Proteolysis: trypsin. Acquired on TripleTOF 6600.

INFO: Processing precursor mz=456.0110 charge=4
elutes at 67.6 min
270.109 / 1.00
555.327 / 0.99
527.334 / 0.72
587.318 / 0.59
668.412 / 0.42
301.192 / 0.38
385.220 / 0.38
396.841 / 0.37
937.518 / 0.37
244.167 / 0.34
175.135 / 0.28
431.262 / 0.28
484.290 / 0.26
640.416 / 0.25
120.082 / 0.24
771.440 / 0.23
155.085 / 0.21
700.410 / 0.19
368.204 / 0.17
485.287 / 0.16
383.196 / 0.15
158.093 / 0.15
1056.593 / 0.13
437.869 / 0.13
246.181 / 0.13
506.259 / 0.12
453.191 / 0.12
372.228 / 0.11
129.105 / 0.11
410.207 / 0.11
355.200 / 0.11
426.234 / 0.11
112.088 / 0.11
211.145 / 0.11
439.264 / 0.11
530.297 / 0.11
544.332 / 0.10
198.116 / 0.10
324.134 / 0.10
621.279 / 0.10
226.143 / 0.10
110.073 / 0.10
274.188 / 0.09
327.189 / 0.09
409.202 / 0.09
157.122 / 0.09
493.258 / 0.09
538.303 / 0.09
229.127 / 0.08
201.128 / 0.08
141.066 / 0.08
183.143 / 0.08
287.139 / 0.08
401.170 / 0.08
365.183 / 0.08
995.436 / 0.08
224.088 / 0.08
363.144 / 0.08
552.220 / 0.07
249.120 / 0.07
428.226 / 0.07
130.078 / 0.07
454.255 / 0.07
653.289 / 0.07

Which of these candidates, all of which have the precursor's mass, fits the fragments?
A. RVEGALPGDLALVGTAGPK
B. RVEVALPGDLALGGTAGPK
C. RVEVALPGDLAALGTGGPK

B
Count of matched b and y ions: 5 for A, 12 for B and 9 for C.

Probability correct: 0.99
Fragment ions: immonium R-NH3 = 112.088; y2 = 244.167; internal PGD = 270.109; internal GGTA = 287.139; y3 = 301.192; y4-NH3 = 355.200; y4 = 372.228; internal LPGD = 383.196; b3 = 385.220; b4 = 484.290; a5 = 527.334; y6 = 530.297; b5-NH3 = 538.303; b5 = 555.327; y7 = 587.318; a6 = 640.416; b6 = 668.412; y8 = 700.410; y9 = 771.440; b9 = 937.518